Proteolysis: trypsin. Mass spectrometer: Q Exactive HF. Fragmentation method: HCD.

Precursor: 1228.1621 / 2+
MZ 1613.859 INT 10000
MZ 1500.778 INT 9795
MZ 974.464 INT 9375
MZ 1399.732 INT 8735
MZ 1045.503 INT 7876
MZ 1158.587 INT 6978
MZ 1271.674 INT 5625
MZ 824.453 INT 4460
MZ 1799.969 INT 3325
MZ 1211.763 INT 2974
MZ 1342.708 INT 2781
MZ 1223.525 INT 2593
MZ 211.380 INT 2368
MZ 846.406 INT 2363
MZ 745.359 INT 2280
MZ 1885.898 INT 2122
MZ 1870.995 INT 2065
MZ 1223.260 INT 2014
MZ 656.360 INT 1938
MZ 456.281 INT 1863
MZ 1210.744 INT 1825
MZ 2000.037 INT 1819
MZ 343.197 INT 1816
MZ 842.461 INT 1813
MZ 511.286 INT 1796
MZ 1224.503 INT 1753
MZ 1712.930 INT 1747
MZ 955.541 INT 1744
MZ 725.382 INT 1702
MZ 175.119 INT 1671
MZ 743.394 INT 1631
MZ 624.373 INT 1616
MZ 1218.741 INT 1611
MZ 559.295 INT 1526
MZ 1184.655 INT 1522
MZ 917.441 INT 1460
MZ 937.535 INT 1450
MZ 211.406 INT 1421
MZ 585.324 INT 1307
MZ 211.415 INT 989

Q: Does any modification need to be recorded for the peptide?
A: No reportable modification.

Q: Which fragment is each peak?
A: y1 175.119 | b4 343.197 | b5 456.281 | y4 559.295 | b6 585.324 | b7 656.360 | b8-18 725.382 | b8 743.394 | y6 745.359 | b9-18 824.453 | b9 842.461 | y7 846.406 | y8 917.441 | b10-18 937.535 | b10 955.541 | y9 974.464 | y10 1045.503 | y11 1158.587 | b13 1184.655 | y12 1271.674 | y13 1342.708 | y14 1399.732 | y15 1500.778 | y16 1613.859 | y17 1712.930 | y18 1799.969 | y19 1870.995 | y20 2000.037

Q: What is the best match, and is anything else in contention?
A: TGALLEASVLTGAILAGATGEQQQR
Probability: 0.99

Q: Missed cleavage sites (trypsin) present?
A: No, none.